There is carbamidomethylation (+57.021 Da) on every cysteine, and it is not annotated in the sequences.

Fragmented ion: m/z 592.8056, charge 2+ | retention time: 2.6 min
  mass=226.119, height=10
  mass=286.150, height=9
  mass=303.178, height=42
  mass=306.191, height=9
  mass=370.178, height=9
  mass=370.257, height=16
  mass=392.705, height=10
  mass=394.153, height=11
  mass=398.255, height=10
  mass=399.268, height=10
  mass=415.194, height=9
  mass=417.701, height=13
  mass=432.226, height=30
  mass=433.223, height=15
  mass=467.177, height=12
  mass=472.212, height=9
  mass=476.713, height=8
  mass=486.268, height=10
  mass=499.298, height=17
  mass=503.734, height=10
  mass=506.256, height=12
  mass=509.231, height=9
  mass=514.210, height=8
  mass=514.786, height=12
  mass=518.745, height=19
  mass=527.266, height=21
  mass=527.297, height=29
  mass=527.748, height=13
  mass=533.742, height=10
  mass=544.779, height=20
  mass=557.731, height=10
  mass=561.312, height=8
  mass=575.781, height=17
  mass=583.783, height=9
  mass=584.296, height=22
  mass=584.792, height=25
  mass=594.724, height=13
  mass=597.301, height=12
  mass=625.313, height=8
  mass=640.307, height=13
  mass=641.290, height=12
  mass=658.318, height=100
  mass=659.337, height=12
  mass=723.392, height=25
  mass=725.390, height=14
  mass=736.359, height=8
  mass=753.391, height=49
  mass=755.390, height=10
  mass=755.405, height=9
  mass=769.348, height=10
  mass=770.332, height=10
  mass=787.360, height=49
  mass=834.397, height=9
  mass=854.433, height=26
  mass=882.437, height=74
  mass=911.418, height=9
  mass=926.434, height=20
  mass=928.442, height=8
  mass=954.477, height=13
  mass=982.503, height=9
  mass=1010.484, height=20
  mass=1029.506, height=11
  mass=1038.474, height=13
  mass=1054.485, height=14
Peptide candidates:
1) LQREPEEQR	0.99
Modifications: none
Matched intensity: 55%
Cleavages seen: 5 of 8
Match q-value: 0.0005
Residues the ladder does not order: L1-R3, P5-E6
Labelled peaks: 286.150 (y(2)-NH3); 303.178 (y(2)); 370.257 (a(3)); 398.255 (b(3)); 415.194 (y(3)-NH3); 432.226 (y(3)); 499.298 (a(4)); 527.266 (y(8)-H2O++); 527.297 (b(4)); 527.748 (y(8)-NH3++); 584.296 (prec-NH3++); 640.307 (y(5)-H2O); 641.290 (y(5)-NH3); 658.318 (y(5)); 736.359 (b(6)-NH3); 753.391 (b(6)); 769.348 (y(6)-H2O); 770.332 (y(6)-NH3); 787.360 (y(6)); 882.437 (b(7)); 926.434 (y(7)-NH3); 982.503 (a(8)); 1010.484 (b(8)); 1054.485 (y(8)-NH3)

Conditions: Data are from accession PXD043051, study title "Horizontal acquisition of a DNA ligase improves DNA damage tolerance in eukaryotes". Taxon: Adineta vaga. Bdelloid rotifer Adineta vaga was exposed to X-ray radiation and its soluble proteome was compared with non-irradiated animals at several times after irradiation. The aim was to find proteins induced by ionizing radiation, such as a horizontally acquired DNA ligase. Experimental condition: material: whole animal soluble protein extract. Proteins were subjected to digestion with trypsin. Data acquired on timsTOF Pro.